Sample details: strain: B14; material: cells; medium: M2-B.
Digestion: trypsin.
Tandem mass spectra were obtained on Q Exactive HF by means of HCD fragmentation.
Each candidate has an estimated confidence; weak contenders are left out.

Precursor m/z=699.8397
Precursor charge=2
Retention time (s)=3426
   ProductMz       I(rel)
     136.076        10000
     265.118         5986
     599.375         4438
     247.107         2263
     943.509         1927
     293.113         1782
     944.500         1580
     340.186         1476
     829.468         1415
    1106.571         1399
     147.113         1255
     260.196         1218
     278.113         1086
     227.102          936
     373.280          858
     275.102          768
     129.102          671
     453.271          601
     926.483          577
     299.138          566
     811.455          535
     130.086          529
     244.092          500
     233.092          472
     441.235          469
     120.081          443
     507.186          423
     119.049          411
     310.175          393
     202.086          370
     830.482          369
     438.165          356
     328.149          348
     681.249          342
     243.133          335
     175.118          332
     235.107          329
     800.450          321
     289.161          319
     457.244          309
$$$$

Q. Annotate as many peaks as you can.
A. 136.076 imm(Y); 265.118 a2; 599.375 y5; 943.509 y8; 293.113 b2; 340.186 internal-PEI; 829.468 y7; 1106.571 y9; 147.113 y1; 260.196 y2; 278.113 internal-YN; 227.102 internal-PE; 373.280 y3; 275.102 b2-H2O; 129.102 y1-H2O; 453.271 internal-PEIL; 926.483 y8-NH3; 811.455 y7-H2O; 130.086 y1-NH3; 244.092 internal-NE; 441.235 internal-TPEI; 438.165 b3-H2O; 328.149 internal-ETP; 681.249 b5-H2O; 243.133 internal-EI

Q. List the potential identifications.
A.
1. EYYNETPEILK - 99%